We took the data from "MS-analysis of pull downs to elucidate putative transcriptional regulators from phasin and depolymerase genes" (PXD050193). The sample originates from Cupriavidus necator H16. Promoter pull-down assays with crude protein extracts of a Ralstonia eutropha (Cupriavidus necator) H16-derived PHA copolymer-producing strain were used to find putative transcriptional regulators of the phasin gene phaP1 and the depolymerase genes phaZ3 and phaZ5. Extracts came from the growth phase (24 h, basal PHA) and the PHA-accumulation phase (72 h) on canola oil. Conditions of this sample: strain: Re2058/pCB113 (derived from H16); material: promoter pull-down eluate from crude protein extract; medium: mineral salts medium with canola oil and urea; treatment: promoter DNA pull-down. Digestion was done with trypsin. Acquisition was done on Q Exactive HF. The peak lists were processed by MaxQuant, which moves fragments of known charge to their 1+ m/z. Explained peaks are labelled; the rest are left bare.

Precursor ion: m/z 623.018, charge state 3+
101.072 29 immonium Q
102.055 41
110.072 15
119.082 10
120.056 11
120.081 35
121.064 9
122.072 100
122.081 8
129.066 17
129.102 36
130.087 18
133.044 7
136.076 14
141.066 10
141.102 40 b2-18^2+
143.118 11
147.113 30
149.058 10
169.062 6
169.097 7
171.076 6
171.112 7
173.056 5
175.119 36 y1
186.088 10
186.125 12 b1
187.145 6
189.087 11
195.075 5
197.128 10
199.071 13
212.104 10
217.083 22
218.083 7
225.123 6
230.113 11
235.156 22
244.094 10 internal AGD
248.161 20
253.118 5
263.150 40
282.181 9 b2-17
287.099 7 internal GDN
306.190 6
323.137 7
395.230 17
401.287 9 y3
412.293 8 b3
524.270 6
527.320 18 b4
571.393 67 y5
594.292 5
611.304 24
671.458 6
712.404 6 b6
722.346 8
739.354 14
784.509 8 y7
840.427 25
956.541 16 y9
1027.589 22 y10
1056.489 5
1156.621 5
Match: [Carbamidomethyl]-KLLDQGQAGDNVGLLLR, tentative; else K[Carbamidomethyl]LLDQGQAGDNVGLLLR, speculative
The peaks do not settle the modification site.
Source protein: Elongation factor Tu (tuf1, Q0K5Z9)
Position in protein: 266-282
Precursor neutral mass: 1866.032 Da